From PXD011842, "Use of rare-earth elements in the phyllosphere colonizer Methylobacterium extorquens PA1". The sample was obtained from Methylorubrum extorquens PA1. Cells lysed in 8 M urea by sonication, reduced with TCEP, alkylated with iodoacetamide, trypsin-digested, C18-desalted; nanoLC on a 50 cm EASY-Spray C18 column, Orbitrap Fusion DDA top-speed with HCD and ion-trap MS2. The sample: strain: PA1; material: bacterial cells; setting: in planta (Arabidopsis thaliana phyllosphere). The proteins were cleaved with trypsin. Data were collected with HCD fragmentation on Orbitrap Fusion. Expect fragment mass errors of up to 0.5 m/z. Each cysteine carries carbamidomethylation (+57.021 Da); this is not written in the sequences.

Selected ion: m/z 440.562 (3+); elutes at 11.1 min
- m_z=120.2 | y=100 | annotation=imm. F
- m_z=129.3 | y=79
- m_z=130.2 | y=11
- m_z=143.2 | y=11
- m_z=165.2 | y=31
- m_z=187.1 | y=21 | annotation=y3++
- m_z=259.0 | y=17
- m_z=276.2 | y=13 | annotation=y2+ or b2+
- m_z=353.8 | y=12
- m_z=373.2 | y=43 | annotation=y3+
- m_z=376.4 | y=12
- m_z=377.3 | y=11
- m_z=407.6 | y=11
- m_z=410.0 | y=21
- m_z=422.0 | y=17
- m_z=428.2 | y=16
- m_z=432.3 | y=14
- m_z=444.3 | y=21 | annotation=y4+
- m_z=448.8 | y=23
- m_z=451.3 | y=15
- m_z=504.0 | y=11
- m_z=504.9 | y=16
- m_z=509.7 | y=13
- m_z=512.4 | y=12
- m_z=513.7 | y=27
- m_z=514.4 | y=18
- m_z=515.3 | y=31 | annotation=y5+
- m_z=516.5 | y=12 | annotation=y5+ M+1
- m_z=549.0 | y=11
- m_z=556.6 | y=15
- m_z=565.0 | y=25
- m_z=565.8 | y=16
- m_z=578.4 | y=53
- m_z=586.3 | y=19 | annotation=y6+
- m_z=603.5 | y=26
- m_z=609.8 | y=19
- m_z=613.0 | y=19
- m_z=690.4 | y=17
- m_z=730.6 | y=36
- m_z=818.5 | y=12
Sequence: FQEGKGSAAAPTR [confident, 98%]
Mods: none
Elemental formula: C56H90N18O19
Share of listed intensity explained: 29%
Bond coverage: 4 of 12
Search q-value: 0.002
Taxon: Methylorubrum extorquens
Precursor neutral mass: 1318.664 Da